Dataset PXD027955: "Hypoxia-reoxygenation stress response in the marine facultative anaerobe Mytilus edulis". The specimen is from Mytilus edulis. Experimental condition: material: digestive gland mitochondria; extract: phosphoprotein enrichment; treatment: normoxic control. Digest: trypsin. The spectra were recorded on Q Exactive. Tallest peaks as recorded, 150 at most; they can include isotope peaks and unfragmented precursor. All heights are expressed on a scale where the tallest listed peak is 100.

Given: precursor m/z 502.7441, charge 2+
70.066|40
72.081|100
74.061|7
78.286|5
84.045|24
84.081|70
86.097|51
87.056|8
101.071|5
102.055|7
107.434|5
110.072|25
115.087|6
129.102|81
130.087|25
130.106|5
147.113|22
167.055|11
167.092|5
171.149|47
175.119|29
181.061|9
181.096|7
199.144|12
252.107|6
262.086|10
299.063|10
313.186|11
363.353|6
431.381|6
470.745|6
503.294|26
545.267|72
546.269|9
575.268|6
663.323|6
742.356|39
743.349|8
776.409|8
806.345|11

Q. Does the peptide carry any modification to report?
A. Yes. To report: oxidation on M4.

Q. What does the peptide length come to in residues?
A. Residue count: 9.

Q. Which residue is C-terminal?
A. Residue: arginine (R).

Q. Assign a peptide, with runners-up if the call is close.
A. VVNM[Oxidation]PEGSR
How sure: 98%

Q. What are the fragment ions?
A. Imm-P = 70.07; Imm-V = 72.08; Imm-E-H2O = 84.05; Imm-N = 87.06; Imm-E = 102.06; a2 = 171.15; y1 = 175.12; b2 = 199.14; int NM[Oxidation] = 262.09; b3 = 313.19; p-CH4SO(2+) = 470.75; y5 = 545.27; y5+i = 546.27; y7 = 806.35

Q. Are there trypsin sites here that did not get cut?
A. No, none.

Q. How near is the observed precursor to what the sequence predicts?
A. We calculate m/z 502.7451, so the error is -2.0 ppm.

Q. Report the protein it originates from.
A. PSMD1 (MEDL_53867, A0A8S3U7V1), residues 311 to 319.

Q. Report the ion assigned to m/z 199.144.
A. The ion b2 accounts for m/z 199.144: the first 2 residues (VV), charge 1+.